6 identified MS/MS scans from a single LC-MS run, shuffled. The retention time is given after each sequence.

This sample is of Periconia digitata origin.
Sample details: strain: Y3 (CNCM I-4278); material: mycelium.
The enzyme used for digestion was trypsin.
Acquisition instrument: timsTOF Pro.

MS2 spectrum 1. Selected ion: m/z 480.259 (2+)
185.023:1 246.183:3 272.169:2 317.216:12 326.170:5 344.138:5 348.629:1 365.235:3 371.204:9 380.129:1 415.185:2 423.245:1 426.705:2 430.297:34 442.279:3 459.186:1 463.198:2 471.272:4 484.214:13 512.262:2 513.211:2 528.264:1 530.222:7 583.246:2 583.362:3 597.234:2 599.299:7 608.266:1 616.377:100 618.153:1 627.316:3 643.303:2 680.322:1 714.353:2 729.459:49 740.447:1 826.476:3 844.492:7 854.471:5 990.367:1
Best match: DDLWIAVK (very strong, 99%)
Fragment assignments:
y2 246.183
y3 317.216
b3 344.138
y6^2 365.235
int WIA 371.204
y4 430.297
b4 530.222
y5 616.377
b5 643.303
b6 714.353
y6 729.459
y7-18 826.476
y7 844.492
Retention time: 32.3 min

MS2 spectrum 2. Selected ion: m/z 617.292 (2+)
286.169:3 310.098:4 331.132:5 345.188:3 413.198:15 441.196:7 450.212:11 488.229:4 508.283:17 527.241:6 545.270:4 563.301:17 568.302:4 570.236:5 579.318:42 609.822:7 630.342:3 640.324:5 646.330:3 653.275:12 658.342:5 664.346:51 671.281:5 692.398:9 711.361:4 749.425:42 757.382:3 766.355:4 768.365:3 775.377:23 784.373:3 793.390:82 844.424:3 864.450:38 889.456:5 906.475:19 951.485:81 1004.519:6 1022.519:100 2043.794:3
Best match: [Gln->pyro-Glu]-QSEIETLTSDK (very strong, 99%)
Fragment assignments:
b3-18 310.098
a4 413.198
b4 441.196
y4 450.212
y5 563.301
b5 570.236
y6-18 646.330
b6-18 653.275
y6 664.346
b6 671.281
b7-18 766.355
y7-18 775.377
b7 784.373
y7 793.390
y8-17 889.456
y8 906.475
Retention time: 28.8 min

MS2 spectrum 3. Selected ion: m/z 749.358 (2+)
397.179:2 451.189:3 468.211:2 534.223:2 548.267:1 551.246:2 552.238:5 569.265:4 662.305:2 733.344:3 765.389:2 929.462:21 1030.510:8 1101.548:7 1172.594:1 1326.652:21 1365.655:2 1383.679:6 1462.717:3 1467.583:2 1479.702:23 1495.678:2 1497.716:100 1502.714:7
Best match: NGPGAATPVANGEQSK (very strong, 99%)
Fragment assignments:
b5 397.179
b6-17 451.189
b6 468.211
y5 548.267
b7-18 551.246
b7-17 552.238
b7 569.265
y6 662.305
y7 733.344
b9 765.389
y9 929.462
y10 1030.510
y11 1101.548
y12 1172.594
y14 1326.652
y15-18 1365.655
y15 1383.679
precursor 1497.716
Retention time: 9.9 min

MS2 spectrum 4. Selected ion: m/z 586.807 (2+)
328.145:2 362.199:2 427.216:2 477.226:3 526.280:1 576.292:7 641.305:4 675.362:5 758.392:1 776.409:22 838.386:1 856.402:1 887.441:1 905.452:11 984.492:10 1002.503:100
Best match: AVPETVVDSQK (very strong, 99%)
Fragment assignments:
int PET 328.145
y3 362.199
int VPET 427.216
y4 477.226
int PETVV 526.280
y5 576.292
int PETVVD 641.305
y6 675.362
y7-18 758.392
y7 776.409
y8-18 887.441
y8 905.452
y9-18 984.492
y9 1002.503
Retention time: 13.5 min

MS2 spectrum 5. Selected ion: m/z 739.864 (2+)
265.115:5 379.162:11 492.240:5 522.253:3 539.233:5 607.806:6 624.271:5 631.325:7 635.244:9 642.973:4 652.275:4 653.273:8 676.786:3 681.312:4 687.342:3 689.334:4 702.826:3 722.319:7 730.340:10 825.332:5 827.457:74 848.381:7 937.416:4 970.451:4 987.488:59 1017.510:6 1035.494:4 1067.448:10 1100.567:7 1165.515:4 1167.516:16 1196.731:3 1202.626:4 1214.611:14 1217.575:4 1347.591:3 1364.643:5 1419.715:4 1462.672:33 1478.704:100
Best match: TYNIC[Carbamidomethyl]PVLAQGDK (very strong, 99%)
Fragment assignments:
b2 265.115
b3 379.162
b4 492.240
y11^2 607.806
a5 624.271
y6 631.325
b5-17 635.244
b5 652.275
y12^2 689.334
y8 827.457
b7 848.381
y9-17 970.451
y9 987.488
y10 1100.567
y11 1214.611
b11 1217.575
Retention time: 26.1 min

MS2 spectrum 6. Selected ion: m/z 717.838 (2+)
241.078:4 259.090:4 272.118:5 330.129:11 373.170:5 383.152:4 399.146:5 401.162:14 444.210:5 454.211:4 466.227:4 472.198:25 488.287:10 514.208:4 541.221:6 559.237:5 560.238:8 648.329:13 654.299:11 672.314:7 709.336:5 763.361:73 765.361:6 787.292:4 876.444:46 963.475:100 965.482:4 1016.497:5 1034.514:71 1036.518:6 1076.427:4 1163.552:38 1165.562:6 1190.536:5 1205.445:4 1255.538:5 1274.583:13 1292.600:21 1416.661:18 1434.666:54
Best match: AAEEASIDC[Carbamidomethyl]ELVK (very strong, 99%)
Fragment assignments:
int EE-18 241.078
int EE 259.090
b3 272.118
int AEE 330.129
a4 373.170
b4-18 383.152
b4 401.162
b5 472.198
b6-18 541.221
b6 559.237
y5 648.329
b7-18 654.299
b7 672.314
precursor-17^2 709.336
y6 763.361
y7 876.444
y8 963.475
y9-18 1016.497
y9 1034.514
b10 1076.427
y10 1163.552
y11-18 1274.583
y11 1292.600
precursor 1434.666
Retention time: 22.6 min